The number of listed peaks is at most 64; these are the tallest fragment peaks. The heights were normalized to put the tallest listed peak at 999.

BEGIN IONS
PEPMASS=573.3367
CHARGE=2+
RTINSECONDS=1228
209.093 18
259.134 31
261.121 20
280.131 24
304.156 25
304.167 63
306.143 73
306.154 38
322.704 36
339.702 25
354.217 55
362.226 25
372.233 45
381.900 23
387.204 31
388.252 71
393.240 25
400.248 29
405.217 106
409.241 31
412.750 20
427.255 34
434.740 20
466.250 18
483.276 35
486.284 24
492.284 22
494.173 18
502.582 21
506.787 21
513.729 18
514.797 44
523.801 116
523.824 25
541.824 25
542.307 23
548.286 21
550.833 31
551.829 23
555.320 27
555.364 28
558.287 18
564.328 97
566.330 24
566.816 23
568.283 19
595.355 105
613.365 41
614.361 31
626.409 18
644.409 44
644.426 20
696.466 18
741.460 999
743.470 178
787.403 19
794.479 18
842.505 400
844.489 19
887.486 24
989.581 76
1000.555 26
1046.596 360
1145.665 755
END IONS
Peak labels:
- y3, 388.25
- y5, 644.41
- y5^2, 322.70
- y6, 741.46
- y7, 842.51
- y8, 989.58
- y9, 1046.60
- y9^2, 523.80
- b3, 304.17
- b4, 405.22
- y4-H2O, 555.36
- y7-H2O^2, 412.75
- y8-H2O^2, 486.28
- y9-H2O^2, 514.80
- b4-H2O, 387.20
- b8-H2O^2, 434.74
- prec-H2O^2, 564.33
- prec, 1145.67
- int(GFT), 306.14
- int(PAK(cam)QL), 595.36
Proposed peptides:
1) VGFTPAK(cam)QLK [75%]
Measured neutral mass: 1144.659 Da

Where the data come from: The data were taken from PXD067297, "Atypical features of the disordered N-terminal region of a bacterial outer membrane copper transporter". Sample species: Caulobacter vibrioides NA1000. Conditions of this sample: strain: NA1000; medium: PYE. The sample was digested using trypsin. Which instrument? timsTOF Pro.